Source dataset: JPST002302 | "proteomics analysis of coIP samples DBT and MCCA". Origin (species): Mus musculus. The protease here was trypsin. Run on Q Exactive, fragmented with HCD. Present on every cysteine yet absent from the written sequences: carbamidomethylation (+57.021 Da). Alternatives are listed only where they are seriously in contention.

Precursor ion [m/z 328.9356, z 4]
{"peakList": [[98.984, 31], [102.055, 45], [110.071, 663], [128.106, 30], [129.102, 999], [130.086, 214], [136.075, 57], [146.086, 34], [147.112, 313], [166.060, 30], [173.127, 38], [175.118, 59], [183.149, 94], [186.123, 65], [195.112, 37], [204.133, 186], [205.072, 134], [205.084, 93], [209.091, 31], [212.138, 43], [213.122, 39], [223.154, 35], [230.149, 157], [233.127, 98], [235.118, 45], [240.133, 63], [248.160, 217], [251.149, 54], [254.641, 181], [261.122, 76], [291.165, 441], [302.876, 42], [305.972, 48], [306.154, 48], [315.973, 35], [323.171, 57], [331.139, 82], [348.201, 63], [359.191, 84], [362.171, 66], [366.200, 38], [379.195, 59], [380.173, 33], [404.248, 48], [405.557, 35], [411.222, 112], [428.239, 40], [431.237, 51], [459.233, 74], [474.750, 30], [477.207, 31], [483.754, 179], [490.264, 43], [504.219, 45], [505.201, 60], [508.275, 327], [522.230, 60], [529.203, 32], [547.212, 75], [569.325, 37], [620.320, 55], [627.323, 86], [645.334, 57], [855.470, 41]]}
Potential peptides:
- VTKEPIHPYTK	very high, 99%
Modifications: none
Precursor error: -4.1 ppm
Matched intensity: 64%
Organism: Mus musculus
Observed mass: 1311.713 Da
Order not shown by the fragments: V1-E4, P5-I6
Interpreted peaks: 147.112 y1+ | 248.160 y2+ | 411.222 y3+ | 508.275 y4+ | 254.641 y4++ | 645.334 y5+ | 323.171 y5++ | 855.470 y7+ | 428.239 y7++ | 129.102 y1-H2O+ | 130.086 y1-NH3+ | 230.149 y2-H2O+ | 490.264 y4-H2O+ | 627.323 y5-H2O+ | 483.754 y8-H2O++ | 173.127 a2+ | 223.154 internal-IH-CO | 233.127 internal-PY-CO | 235.118 internal-HP | 251.149 internal-IH | 261.122 internal-PY | 348.201 internal-PIH | 359.191 internal-TKE | 362.171 internal-PYT | 102.055 E immonium | 110.071 H immonium | 136.075 Y immonium